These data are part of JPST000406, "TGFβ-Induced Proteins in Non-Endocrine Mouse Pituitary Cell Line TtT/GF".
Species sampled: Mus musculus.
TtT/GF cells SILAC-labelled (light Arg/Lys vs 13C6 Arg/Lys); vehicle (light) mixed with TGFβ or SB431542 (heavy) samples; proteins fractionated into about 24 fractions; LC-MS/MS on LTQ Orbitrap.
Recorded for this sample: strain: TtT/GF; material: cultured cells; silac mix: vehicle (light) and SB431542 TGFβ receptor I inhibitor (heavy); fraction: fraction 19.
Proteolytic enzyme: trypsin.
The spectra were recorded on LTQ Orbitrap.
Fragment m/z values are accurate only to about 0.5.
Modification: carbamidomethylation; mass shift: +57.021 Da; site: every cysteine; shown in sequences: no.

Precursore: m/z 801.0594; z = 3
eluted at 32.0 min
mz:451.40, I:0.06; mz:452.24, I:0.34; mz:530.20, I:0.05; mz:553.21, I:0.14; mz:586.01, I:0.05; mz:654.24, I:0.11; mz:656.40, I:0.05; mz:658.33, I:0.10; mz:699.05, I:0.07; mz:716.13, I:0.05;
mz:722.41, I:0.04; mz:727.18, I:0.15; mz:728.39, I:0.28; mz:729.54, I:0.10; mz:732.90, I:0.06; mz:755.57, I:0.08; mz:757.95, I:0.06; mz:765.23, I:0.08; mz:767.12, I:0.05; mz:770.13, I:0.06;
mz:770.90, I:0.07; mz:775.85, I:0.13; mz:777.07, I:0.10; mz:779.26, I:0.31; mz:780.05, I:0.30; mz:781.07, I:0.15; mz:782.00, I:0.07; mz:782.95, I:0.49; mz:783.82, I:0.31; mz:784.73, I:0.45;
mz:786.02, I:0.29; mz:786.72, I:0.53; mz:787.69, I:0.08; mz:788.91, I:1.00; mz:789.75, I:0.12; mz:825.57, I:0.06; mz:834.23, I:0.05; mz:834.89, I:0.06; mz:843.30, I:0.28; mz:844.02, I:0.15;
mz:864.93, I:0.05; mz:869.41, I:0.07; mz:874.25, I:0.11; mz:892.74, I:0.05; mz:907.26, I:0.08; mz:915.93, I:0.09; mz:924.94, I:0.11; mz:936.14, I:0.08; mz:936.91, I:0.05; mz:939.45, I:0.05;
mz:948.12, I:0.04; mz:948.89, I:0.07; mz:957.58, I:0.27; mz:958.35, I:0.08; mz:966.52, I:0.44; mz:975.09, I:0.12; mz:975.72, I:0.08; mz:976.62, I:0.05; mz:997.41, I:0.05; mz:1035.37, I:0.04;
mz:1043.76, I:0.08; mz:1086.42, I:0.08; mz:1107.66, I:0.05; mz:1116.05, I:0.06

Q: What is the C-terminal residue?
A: Lysine (K)

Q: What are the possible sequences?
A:
* SVQTNSVQNQGSSSQNTTTPTTK(+6.02) (0.99)

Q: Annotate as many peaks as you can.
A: 452.24 -> y4; 530.20 -> b5; 553.21 -> y5; 654.24 -> y6; 658.33 -> y13^2; 716.13 -> b7; 722.41 -> y14^2; 779.26 -> y15^2; 843.30 -> y16^2; 869.41 -> y8; 874.25 -> b17^2; 915.93 -> b18-H2O^2; 924.94 -> b18^2; 966.52 -> b19-H2O^2; 975.72 -> b19^2; 997.41 -> y9; 1043.76 -> y20^2; 1086.42 -> b10

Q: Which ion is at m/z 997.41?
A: Peak m/z 997.41 -> y9: the last 9 residues (QNTTTPTTK), charge 1+.

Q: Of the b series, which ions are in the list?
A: b5, b7, b10, b17, b18 and b19.